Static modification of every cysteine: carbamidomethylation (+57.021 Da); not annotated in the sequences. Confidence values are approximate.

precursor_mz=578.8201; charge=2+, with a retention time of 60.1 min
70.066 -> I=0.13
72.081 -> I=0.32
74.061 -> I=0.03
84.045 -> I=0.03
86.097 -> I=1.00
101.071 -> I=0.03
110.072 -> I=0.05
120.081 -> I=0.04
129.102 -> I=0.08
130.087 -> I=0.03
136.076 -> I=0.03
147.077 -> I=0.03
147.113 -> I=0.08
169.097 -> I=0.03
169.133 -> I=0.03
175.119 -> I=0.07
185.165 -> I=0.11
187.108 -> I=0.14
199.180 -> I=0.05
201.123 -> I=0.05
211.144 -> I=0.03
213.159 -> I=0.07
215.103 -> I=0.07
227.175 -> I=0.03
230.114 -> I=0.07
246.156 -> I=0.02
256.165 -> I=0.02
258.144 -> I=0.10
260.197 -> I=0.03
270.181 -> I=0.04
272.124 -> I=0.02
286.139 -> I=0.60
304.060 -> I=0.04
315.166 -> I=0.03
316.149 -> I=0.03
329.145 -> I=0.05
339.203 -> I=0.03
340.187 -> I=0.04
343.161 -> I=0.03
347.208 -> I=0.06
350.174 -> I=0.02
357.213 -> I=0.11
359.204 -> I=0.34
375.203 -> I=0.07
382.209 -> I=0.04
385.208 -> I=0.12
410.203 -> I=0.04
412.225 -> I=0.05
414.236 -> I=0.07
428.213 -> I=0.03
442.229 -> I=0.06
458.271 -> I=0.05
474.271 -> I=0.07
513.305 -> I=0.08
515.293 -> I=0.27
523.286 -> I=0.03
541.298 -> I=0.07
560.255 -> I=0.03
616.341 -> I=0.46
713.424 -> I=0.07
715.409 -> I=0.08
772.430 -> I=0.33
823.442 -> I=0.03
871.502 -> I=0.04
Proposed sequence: GDIVGVTGVPSR
Confidence: 99%
Modified residues: none; Monoisotopic mass: 1155.6248 Da; Precursor error: +0.7 ppm; Backbone bonds with an ion: 8 of 11; Protein match: Lysine--tRNA ligase (CNAG_04179, J9VU49); Protein positions: 209-220; Protein's organism: Cryptococcus neoformans; Stretches of unproven order: G1-I3, P10-S11
Identified fragments:
70.066: imm P
72.081: imm V
74.061: imm T
86.097: imm L/I
175.119: y(1)
185.165: internal IV-CO
201.123: internal VT
213.159: internal IV
256.165: internal VGV
258.144: a(3)
270.181: internal IVG
286.139: b(3)
315.166: internal GVTG
357.213: a(4)
359.204: y(3)
385.208: b(4)
414.236: a(5)
442.229: b(5)
458.271: y(4)
513.305: a(6)
515.293: y(5)
523.286: b(6)-H2O
541.298: b(6)
616.341: y(6)
715.409: y(7)
772.430: y(8)
871.502: y(9)

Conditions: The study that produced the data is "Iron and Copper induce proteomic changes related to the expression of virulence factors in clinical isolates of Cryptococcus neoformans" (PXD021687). Organism: Cryptococcus neoformans VNI. Sample details: strain: clinical isolate 2807 (VNI); material: cytoplasmic protein extract of yeast cells; medium: minimal medium. Protein digestion was performed with trypsin. Acquisition was done on Q Exactive HF.